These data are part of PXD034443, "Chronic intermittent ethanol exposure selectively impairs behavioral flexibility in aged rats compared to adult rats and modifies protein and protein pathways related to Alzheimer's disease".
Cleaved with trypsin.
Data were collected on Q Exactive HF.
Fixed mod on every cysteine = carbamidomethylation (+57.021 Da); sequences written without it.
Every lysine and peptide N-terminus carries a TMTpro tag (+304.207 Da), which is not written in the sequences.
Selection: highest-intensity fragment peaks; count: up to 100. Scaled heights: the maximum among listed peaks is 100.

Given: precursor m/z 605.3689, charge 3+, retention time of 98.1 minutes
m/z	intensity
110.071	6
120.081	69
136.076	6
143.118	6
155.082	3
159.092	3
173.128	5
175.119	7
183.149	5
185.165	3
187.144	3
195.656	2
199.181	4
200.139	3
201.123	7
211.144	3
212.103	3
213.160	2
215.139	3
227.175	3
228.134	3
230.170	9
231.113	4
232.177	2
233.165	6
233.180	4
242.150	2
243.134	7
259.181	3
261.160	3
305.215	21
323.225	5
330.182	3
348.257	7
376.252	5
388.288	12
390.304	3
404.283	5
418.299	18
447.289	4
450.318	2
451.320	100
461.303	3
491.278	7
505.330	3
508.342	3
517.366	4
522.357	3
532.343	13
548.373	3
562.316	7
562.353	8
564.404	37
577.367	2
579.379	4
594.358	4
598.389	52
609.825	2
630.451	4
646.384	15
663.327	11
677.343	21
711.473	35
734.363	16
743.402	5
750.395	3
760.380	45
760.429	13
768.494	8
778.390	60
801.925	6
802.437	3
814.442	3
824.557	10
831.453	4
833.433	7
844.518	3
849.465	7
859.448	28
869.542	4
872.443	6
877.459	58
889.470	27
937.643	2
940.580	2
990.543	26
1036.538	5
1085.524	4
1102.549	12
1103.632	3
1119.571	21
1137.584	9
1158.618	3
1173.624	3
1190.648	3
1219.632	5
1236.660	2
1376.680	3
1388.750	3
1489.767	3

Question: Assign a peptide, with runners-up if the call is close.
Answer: ADADTVLLFLK (confidence 0.99)

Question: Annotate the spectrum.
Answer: 451.320 -> y1, 120.081 -> immonium F, 778.390 -> b5, 877.459 -> b6, 760.380 -> b5-18, 564.404 -> y2, 711.473 -> y3, 859.448 -> b6-18, 990.543 -> b7, 677.343 -> b4, 305.215 -> intact tag, 824.557 -> y4, 491.278 -> b2, 562.316 -> b3, 348.257 -> a1, 849.465 -> a6, 201.123 -> int. TV, 233.165 -> int. LF-28, 173.128 -> int. TV-28, 376.252 -> b1, 199.181 -> int. LL-28, 750.395 -> a5, 261.160 -> int. LF, 185.165 -> int. VL-28, 1103.632 -> b8, 227.175 -> int. LL, 937.643 -> y5, 213.160 -> int. VL

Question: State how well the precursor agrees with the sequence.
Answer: Theory gives m/z 605.3688; the error is then +0.1 ppm.

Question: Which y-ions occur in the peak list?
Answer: y1, y2, y3, y4 and y5.